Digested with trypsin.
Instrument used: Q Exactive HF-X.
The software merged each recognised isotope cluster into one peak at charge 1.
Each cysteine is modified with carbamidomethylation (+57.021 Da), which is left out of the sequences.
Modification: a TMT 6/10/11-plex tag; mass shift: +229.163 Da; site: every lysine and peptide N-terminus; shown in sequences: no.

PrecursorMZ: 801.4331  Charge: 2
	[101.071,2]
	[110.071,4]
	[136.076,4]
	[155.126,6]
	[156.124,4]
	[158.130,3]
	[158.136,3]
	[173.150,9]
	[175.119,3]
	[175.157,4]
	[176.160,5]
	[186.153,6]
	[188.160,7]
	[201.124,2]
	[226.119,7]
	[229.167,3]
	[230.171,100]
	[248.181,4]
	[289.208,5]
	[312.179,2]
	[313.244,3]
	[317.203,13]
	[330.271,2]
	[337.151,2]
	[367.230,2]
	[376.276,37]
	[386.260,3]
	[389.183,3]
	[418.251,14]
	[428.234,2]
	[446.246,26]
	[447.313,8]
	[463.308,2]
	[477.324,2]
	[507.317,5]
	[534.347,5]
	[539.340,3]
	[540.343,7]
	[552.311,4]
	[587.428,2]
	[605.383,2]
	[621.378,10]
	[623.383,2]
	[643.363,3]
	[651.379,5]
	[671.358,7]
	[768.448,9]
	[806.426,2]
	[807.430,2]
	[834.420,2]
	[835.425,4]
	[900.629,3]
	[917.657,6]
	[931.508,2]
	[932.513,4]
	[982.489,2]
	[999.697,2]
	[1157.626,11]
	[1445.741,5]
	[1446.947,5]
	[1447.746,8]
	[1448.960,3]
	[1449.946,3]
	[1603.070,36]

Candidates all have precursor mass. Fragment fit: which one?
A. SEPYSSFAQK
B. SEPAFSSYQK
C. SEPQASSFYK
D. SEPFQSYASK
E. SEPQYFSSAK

E

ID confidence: firm
Annotation:
mz,ion
101.071,Imm-Q
136.076,Imm-Y
230.171,cleaved tag
289.208,a1
317.203,b1
376.276,y1
389.183,internal PQY
418.251,a2
428.234,b2-H2O
446.246,b2
447.313,y2
534.347,y3
621.378,y4
643.363,a4
671.358,b4
768.448,y5
806.426,a5
834.420,b5
931.508,y6